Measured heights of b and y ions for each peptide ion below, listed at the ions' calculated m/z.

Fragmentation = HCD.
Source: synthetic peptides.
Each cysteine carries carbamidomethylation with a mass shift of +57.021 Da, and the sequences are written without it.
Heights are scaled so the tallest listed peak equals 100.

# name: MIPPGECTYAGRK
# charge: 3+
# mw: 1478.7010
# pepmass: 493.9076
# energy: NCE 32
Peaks
147.113 6.2 <y1>
216.140 2.2 <y4^2>
245.132 7.6 <b2>
297.672 1.7 <y5^2>
360.235 6.8 <y3>
431.272 19.3 <y4>
492.732 1.0 <y8^2>
521.243 5.0 <y9^2>
569.769 62.1 <y10^2>
594.336 9.6 <y5>
618.296 100.0 <y11^2>
674.838 0.6 <y12^2>
695.383 4.0 <y6>
855.414 3.3 <y7>
984.457 0.7 <y8>
1041.478 4.9 <y9>
1138.531 5.9 <y10>
END

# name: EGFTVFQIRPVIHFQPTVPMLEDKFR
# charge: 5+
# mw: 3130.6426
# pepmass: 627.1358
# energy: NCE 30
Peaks
175.119 12.4 <y1>
187.071 19.9 <b2>
225.645 7.0 <y3^2>
283.158 13.2 <y4^2>
322.187 8.4 <y2>
334.140 4.3 <b3>
347.680 4.4 <y5^2>
404.222 21.9 <y6^2>
444.904 4.6 <y11^3>
450.282 18.2 <y3>
518.268 100.0 <y8^2>
565.309 34.7 <y4>
567.802 6.0 <y9^2>
582.299 15.6 <y14^3>
618.326 35.0 <y10^2>
666.853 74.2 <y11^2>
694.352 63.2 <y5>
730.882 5.0 <y12^2>
737.402 36.7 <y18^3>
775.096 6.0 <y19^3>
804.416 9.7 <y13^2>
807.436 40.4 <y6>
866.805 12.2 <y21^3>
872.946 7.9 <y14^2>
938.476 12.8 <y7>
1035.529 33.3 <y8>
END

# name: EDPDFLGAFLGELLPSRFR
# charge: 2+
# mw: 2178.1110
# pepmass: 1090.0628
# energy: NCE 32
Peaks
175.119 100.0 <y1>
245.077 13.3 <b2>
322.187 24.3 <y2>
457.157 16.5 <b4>
478.288 5.6 <y3>
594.348 9.4 <y10^2>
604.225 33.0 <b5>
662.373 49.5 <y5>
703.401 5.2 <y12^2>
717.309 13.1 <b6>
731.912 9.2 <y13^2>
774.330 5.8 <b7>
775.457 12.2 <y6>
861.988 59.5 <y15^2>
888.541 18.6 <y7>
919.502 11.4 <y16^2>
968.028 75.6 <y17^2>
992.436 6.6 <b9>
1074.605 26.3 <y9>
1105.520 5.3 <b10>
1187.690 12.1 <y10>
1462.817 10.2 <y13>
END

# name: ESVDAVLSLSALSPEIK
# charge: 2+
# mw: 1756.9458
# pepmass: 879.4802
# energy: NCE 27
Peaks
147.113 9.9 <y1>
217.082 8.7 <b2>
260.197 14.6 <y2>
389.239 2.9 <y3>
431.177 10.0 <b4>
486.292 89.9 <y4>
502.214 28.9 <b5>
573.324 60.3 <y5>
601.283 30.4 <b6>
686.408 25.0 <y6>
714.367 12.1 <b7>
757.445 30.2 <y7>
801.399 7.0 <b8>
844.477 78.2 <y8>
914.483 5.2 <b9>
957.562 34.3 <y9>
1001.515 4.2 <b10>
1044.594 94.3 <y10>
1157.678 100.0 <y11>
1185.636 2.6 <b12>
1256.746 29.5 <y12>
1327.783 13.1 <y13>
1442.810 13.3 <y14>
END

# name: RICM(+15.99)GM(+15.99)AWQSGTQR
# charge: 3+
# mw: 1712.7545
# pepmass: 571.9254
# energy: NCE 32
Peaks
175.119 11.1 <y1>
270.192 1.9 <b2>
289.133 5.2 <b4^2>
303.178 2.9 <y2>
317.644 23.2 <b5^2>
391.161 28.9 <b6^2>
426.680 6.2 <b7^2>
430.223 6.0 <b3>
461.247 27.6 <y4>
519.720 6.8 <b8^2>
548.279 96.8 <y5>
577.258 5.8 <b4>
634.280 35.4 <b5>
676.337 100.0 <y6>
781.315 29.2 <b6>
852.352 69.1 <b7>
862.417 26.5 <y7>
933.454 14.8 <y8>
1038.432 10.2 <b8>
END

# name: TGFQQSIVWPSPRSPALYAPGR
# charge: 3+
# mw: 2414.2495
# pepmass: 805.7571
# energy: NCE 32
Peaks
159.076 7.0 <b2>
165.100 7.7 <y3^2>
175.119 9.2 <y1>
306.145 15.2 <b3>
329.193 6.5 <y3>
400.230 2.7 <y4>
434.203 14.1 <b4>
562.262 4.3 <b5>
592.830 9.9 <y11^2>
636.346 7.3 <y12^2>
649.294 2.2 <b6>
676.378 8.9 <y6>
684.873 96.9 <y13^2>
762.378 3.7 <b7>
777.912 86.0 <y14^2>
827.447 85.1 <y15^2>
844.468 5.6 <y8>
861.446 3.7 <b8>
883.989 44.0 <y16^2>
927.505 100.0 <y17^2>
931.500 5.5 <y9>
991.534 74.1 <y18^2>
1055.563 24.8 <y19^2>
1129.097 3.0 <y20^2>
END

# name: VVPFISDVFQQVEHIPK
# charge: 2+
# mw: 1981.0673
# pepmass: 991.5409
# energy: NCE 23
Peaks
199.144 1.0 <b2>
244.166 17.4 <y2>
357.250 4.7 <y3>
443.265 0.6 <b4>
494.309 2.4 <y4>
556.349 4.0 <b5>
623.351 2.6 <y5>
713.870 1.0 <y12^2>
722.420 0.7 <y6>
758.408 2.4 <b7>
770.412 3.6 <y13^2>
850.478 3.0 <y7>
857.477 3.0 <b8>
869.962 0.7 <b15^2>
892.473 100.0 <y15^2>
942.007 1.1 <y16^2>
978.537 3.0 <y8>
1004.545 0.9 <b9>
1125.605 5.4 <y9>
1224.674 2.4 <y10>
1339.700 1.0 <y11>
1359.731 0.8 <b12>
1426.733 4.0 <y12>
1539.817 0.8 <y13>
1625.832 1.2 <b14>
1738.916 3.2 <b15>
END

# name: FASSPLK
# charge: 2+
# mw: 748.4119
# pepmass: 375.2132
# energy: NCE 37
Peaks
147.113 53.6 <y1>
219.113 16.2 <b2>
260.197 33.1 <y2>
306.145 0.8 <b3>
357.250 100.0 <y3>
444.282 22.6 <y4>
531.314 21.7 <y5>
602.351 27.9 <y6>
END

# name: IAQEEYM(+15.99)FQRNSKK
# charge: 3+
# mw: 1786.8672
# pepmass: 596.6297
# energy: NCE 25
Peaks
147.113 3.8 <y1>
185.128 31.6 <b2>
275.208 0.3 <y2>
313.187 9.8 <b3>
316.696 0.4 <y5^2>
362.240 0.3 <y3>
442.230 2.3 <b4>
454.259 1.2 <y7^2>
476.283 0.2 <y4>
527.777 2.2 <y8^2>
571.272 1.2 <b5>
609.308 10.6 <y9^2>
656.803 0.5 <b10^2>
673.830 17.2 <y10^2>
734.336 0.2 <b6>
738.351 51.1 <y11^2>
757.341 5.1 <b12^2>
802.380 100.0 <y12^2>
821.388 2.6 <b13^2>
837.899 78.4 <y13^2>
881.371 0.3 <b7>
1028.439 2.6 <b8>
END